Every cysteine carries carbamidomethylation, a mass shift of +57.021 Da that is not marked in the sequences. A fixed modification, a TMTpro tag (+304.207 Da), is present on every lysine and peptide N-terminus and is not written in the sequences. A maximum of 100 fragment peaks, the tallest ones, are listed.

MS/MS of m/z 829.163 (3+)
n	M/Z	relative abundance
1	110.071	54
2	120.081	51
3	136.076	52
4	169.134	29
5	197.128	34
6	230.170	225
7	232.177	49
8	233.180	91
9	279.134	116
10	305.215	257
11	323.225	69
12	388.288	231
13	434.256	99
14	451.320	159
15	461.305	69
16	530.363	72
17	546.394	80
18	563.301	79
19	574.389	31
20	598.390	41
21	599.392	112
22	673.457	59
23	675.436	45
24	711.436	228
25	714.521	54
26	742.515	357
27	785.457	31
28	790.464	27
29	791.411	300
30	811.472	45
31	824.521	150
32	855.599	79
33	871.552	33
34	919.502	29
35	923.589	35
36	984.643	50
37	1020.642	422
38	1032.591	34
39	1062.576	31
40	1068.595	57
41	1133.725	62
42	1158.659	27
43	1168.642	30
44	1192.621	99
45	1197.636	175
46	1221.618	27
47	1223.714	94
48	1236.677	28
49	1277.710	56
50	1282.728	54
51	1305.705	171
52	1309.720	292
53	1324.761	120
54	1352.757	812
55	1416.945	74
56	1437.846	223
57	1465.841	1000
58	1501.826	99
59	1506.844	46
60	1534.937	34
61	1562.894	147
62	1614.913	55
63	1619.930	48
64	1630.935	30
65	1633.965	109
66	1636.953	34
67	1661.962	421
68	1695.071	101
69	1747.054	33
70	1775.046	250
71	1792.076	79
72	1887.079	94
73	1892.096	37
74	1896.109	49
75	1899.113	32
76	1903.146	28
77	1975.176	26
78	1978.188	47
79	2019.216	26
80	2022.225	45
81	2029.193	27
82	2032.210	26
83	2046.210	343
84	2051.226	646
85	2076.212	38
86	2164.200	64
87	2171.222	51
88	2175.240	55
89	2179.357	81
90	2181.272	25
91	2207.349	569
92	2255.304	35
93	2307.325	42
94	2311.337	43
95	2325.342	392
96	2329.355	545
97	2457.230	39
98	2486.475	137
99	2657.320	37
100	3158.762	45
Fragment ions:
- 136.076: immonium Y
- 169.134: PV-CO internal
- 197.128: PV internal
- 279.134: y2
- 305.215: whole tag
- 434.256: b1
- 530.363: KP internal
- 546.394: LK internal
- 563.301: b2
- 675.436: KEL internal
- 711.436: y3
- 742.515: PVLK internal
- 790.464: ELDK internal
- 791.411: b4
- 824.521: y4
- 923.589: y5
- 1020.642: y6
- 1133.725: y7
- 1223.714: b5
- 1324.761: a6
- 1352.757: b6
- 1437.846: a7
- 1465.841: b7
- 1562.894: b8
- 1633.965: a9
- 1661.962: b9
- 1695.071: y9
- 1747.054: a10
- 1775.046: b10
- 1792.076: y10-H2O
- 2179.357: a11
- 2207.349: b11
Putative peptide: EELDKELPVLKPY (99%)
Modifications: only the fixed ones | Theoretical neutral mass: 2484.4661 Da | Matched intensity: 52% | Backbone bonds with an ion: 10 of 12 | Precursor neutral mass: 2484.467 Da | Residues whose order the peaks leave open: L3-D4, P12-Y13

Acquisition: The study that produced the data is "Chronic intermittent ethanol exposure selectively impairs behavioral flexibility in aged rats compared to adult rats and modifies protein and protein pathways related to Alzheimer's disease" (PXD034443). The biological source of the sample is Rattus norvegicus. Experimental condition: material: hippocampus; time: young adult (8 weeks old at start); tmt mix: ethanol gavage and water gavage rats; fraction: 3. The proteins were cleaved with trypsin. The experiment used Q Exactive HF as its mass spectrometer.